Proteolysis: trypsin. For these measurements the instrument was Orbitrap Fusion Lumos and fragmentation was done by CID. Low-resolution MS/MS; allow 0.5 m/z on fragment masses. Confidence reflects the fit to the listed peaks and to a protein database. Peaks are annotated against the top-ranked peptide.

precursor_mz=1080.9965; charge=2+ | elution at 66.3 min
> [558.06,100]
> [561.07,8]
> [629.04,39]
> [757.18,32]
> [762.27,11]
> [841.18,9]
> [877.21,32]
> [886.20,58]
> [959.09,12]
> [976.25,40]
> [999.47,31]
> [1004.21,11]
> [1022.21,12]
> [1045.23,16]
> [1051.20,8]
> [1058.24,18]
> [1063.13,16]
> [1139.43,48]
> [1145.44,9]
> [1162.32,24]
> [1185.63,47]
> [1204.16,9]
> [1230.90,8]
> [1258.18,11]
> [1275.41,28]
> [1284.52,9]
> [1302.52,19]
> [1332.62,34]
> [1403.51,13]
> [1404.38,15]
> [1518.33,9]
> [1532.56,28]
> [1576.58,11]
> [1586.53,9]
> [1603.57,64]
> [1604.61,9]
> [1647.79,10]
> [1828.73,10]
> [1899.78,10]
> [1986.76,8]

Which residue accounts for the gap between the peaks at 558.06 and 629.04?
Observed difference: 70.98. Matching residue: alanine (A). Residue mass: 71.04.

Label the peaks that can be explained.
y5 (558.06), y6 (629.04), y7 (757.18), y8 (886.20), y9 (999.47), y10 (1185.63), y11 (1332.62), y13 (1576.58), y14 (1647.79), y18++ (1045.23), b9 (976.25), b10 (1162.32), b11 (1275.41), b12 (1404.38), b13 (1532.56), b14 (1603.57), b17 (1899.78), b18 (1986.76), b9-NH3 (959.09), b10-NH3 (1145.44), b14-NH3 (1586.53), b14 iso1 (1604.61)

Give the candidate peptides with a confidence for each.
AEANQADEFWLEQAPAQSR, 0.99